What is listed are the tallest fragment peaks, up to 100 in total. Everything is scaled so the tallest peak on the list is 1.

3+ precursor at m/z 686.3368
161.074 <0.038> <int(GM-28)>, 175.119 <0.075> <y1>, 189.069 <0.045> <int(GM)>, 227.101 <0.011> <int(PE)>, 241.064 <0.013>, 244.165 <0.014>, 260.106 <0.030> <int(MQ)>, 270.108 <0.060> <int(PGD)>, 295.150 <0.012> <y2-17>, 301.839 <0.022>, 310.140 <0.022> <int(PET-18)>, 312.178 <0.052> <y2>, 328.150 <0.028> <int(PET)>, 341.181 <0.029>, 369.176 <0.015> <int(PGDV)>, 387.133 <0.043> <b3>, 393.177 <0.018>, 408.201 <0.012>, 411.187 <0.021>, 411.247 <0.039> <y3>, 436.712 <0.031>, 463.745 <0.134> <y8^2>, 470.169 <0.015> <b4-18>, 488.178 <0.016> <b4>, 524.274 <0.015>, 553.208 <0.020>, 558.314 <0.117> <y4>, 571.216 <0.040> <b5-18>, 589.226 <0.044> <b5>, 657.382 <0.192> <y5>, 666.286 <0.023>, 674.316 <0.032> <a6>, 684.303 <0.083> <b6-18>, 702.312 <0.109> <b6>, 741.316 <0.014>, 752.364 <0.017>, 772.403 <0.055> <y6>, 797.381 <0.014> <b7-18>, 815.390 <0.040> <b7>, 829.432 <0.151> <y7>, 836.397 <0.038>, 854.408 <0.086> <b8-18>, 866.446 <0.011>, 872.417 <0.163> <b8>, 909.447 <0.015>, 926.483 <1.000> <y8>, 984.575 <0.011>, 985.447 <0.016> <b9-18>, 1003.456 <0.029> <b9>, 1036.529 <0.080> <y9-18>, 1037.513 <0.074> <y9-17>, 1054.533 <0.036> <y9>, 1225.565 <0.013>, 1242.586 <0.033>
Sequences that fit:
1. C(cam)PETTILGMQPGDVFVHR | 95%
Mods: carbamidomethylation on C1; Molecular formula: C89H141N25O27S2; Monoisotopic mass: 2055.9870 Da; Bonds covered: 15 of 17; Precursor neutral mass: 2055.989 Da; Stretches of unproven order: C1-E3

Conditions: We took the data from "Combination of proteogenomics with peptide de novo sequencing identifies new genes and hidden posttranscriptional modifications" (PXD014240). Organism of origin: Sordaria macrospora. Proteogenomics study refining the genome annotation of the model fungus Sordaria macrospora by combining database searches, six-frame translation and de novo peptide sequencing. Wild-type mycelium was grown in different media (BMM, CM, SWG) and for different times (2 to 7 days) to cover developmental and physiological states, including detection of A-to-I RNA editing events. The sample: strain: R19027 (wild type); genotype: wild type; genome: PRJNA391581; material: mycelium; time: 7 days; medium: BMM liquid medium; method: trypsin digestion, pH 8. Proteins were cut into peptides with trypsin.